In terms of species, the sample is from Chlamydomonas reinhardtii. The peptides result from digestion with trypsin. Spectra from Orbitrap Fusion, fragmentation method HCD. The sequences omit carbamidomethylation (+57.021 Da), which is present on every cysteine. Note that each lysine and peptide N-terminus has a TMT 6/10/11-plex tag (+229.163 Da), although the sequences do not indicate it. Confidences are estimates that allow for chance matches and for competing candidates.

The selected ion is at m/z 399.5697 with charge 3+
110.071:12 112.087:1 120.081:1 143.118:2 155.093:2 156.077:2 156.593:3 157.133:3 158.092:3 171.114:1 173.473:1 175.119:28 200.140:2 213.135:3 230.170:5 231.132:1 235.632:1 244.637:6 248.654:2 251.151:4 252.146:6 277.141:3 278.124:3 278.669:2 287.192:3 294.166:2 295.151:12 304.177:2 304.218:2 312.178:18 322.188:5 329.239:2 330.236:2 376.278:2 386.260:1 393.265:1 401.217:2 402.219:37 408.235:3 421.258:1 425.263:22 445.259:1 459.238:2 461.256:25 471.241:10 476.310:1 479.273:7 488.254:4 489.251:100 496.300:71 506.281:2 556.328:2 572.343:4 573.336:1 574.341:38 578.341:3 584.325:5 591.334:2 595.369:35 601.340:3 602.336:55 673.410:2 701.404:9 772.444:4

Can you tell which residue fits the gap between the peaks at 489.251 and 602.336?
The spacing comes out at 113.085. That corresponds to leucine or isoleucine (L/I), residue mass 113.084.

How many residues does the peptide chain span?
It contains 9 residues.

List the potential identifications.
GDSIVALHR
ID confidence: very high, 99%
Other candidates: -

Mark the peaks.
ion	m/z
imm. H	110.07
imm. R-NH3	112.09
internal VA-CO	143.12
y2 2+	156.59
y1-NH3	158.09
internal VA	171.11
y1	175.12
y3 2+	213.14
intact tag	230.17
y4 2+	248.65
internal LH	251.15
b1	287.19
y2-H2O	294.17
y2-NH3	295.15
y8 3+	304.18
y2	312.18
internal ALH	322.19
b2	402.22
y3-NH3	408.24
internal VALH	421.26
y3	425.26
a3	461.26
b3-H2O	471.24
y4-NH3	479.27
b3	489.25
y4	496.30
a4	574.34
y5-NH3	578.34
b4-H2O	584.33
y5	595.37
b4	602.34
a5	673.41
b5	701.40
b6	772.44